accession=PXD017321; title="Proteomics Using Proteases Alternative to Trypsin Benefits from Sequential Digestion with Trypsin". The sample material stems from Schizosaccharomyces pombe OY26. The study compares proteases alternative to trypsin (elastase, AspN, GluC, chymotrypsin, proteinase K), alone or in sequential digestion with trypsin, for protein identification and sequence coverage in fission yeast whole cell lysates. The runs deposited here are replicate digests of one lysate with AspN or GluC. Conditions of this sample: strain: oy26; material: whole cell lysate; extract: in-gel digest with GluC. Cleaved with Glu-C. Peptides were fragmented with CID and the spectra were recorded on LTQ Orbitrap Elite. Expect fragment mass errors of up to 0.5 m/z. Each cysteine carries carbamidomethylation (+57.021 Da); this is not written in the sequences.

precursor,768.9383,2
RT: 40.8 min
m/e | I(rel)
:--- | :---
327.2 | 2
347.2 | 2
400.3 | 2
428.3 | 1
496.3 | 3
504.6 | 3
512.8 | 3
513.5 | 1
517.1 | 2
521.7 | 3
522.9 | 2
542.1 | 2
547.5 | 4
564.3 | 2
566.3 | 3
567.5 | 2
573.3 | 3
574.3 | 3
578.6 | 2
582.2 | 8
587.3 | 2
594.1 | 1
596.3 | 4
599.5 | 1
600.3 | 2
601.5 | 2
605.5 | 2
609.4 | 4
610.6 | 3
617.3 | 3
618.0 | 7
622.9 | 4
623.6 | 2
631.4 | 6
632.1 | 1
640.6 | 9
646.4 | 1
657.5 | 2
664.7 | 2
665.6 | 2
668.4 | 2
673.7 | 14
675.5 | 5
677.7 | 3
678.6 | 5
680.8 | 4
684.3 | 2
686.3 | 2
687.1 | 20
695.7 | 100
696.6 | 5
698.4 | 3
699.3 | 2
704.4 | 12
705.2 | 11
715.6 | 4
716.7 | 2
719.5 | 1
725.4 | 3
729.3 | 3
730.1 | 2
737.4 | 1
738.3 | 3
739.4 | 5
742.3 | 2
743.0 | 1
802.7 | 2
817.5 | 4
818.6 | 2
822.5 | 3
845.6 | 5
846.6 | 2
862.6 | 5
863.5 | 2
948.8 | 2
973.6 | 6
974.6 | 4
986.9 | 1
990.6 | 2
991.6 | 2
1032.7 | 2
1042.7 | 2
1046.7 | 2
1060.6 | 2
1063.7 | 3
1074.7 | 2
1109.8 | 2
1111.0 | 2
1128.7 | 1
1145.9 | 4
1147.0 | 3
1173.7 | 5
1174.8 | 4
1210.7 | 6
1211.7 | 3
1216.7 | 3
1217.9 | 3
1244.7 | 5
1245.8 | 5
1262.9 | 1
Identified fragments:
547.5	y5
675.5	y6
822.5	y7
1210.7	y10
715.6	b6
862.6	b7
695.7	b12^2
657.5	y6-18
698.4	b6-17
845.6	b7-17
973.6	b8-17
1173.7	b10-17
1244.7	b11-17
400.3	a4
699.3	b6-17 13C
716.7	b6 13C
846.6	b7-17 13C
863.5	b7 13C
974.6	b8-17 13C
1174.8	b10-17 13C
1211.7	y10 13C
1245.8	b11-17 13C
Candidate peptides:
1. VARTMRFKSLAKE (99%)
Molecular formula: C67H117N21O18S | Precursor mass error: +0.9 ppm | Explained intensity: 42% | Cleavages seen: 5 of 12 | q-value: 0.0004 | Protein match: Large ribosomal subunit protein uL11A (rpl1201, P0CT83) | Residues: 112-124 | Species: Schizosaccharomyces pombe | Observed mass: 1535.862 Da